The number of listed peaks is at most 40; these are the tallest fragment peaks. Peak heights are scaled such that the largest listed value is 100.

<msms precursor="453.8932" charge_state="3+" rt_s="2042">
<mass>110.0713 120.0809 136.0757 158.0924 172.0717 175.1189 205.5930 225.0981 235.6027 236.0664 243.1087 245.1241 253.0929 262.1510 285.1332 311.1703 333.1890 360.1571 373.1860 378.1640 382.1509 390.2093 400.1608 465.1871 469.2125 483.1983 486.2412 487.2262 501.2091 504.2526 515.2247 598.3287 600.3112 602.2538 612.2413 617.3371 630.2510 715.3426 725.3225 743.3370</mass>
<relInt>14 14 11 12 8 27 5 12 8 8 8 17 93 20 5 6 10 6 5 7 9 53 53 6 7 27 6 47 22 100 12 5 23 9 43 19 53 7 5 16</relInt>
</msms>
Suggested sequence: DHFTEILNGASR [very high]
PTMs: none | Cleavages seen: 10 of 11 | Precursor neutral mass: 1358.658 Da | Order not fixed by the main ion series: D1-H2
What each peak is:
y1	175.1189
y2	262.1510
y3	333.1890
y4	390.2093
y5	504.2526
y6	617.3371
b2	253.0929
b3	400.1608
b4	501.2091
b5	630.2510
b6	743.3370
y1-NH3	158.0924
y2-NH3	245.1241
y4-NH3	373.1860
y5-H2O	486.2412
y5-NH3	487.2262
y6-NH3	600.3112
b3-H2O	382.1509
b4-H2O	483.1983
b5-H2O	612.2413
b6-H2O	725.3225
a2	225.0981
a5	602.2538
a6	715.3426
int(NG)	172.0717
int(NGA)	243.1087
int(HF)	285.1332
int(FTE-H2O)	360.1571
int(FTE)	378.1640
int(HFTE)	515.2247
immonium H	110.0713
immonium F	120.0809

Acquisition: Conditions of this sample: run type: standard. Precursors were fragmented using HCD. These are synthetic peptides, not a digest.